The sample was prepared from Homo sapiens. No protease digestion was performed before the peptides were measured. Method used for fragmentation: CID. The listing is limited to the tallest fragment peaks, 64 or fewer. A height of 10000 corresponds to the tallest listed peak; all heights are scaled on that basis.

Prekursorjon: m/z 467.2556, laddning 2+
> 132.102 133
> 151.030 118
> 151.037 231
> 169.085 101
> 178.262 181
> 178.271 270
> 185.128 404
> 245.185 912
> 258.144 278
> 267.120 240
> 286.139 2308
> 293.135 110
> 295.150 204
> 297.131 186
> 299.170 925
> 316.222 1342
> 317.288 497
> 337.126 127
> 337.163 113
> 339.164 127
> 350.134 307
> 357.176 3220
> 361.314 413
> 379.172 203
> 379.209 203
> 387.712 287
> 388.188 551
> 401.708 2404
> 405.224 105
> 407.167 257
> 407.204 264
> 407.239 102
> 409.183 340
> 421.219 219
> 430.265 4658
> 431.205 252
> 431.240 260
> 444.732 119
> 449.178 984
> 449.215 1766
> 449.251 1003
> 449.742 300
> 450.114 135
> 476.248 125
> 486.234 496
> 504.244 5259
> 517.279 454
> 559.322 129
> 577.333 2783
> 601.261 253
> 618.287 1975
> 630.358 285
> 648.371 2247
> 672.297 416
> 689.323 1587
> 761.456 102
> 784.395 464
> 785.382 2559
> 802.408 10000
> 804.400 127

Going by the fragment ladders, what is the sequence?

The precursor is at m/z 467.2556, its charge is 2+, and its neutral mass is 932.497 Da.

y series, reading in from the C-terminus, initial value water plus a proton (19.018):
y1 132.102: +113.084 = L/I
y2 245.185: +113.083 = L/I
y3 316.222: +71.037 = A
y4 430.265: +114.043 = N
y5 577.333: +147.068 = F
y6 648.371: +71.038 = A
y7 761.456: +113.085 = L/I
Subtract the last y ion from the whole peptide (MH+): 172.05 = tentatively D + G, order unknown

b-ion ladder, read starting at the N-terminus, from a single proton (1.007):
b? 286.139: +285.132 = tentatively E + R, or V + W, order unknown
b? 357.176: +71.037 = A
b? 504.244: +147.068 = F
b? 618.287: +114.043 = N
b? 689.323: +71.036 = A
b? 802.408: +113.085 = L/I
From: last b ion; to: whole peptide (MH+ - H2O); difference: 113.09 = L/I

So far the sequence reads <172.05>LAFNALL, with masses in place of the unread parts. Any L could be I.

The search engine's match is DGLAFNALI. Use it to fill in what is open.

- DG: calculated 172.048, observed 172.05
Total: 932.497 Da calculated, 932.497 Da from the precursor.

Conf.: 99%
Explained peaks: 132.102 -> y1; 185.128 -> internal-LA; 245.185 -> y2; 258.144 -> a3; 286.139 -> b3; 299.170 -> internal-NAL; 316.222 -> y3; 339.164 -> b4-H2O; 357.176 -> b4; 430.265 -> y4; 476.248 -> a5; 486.234 -> b5-H2O; 504.244 -> b5; 577.333 -> y5; 601.261 -> b6-NH3; 618.287 -> b6; 648.371 -> y6; 672.297 -> b7-NH3; 689.323 -> b7; 761.456 -> y7; 784.395 -> b8-H2O; 785.382 -> b8-NH3; 802.408 -> b8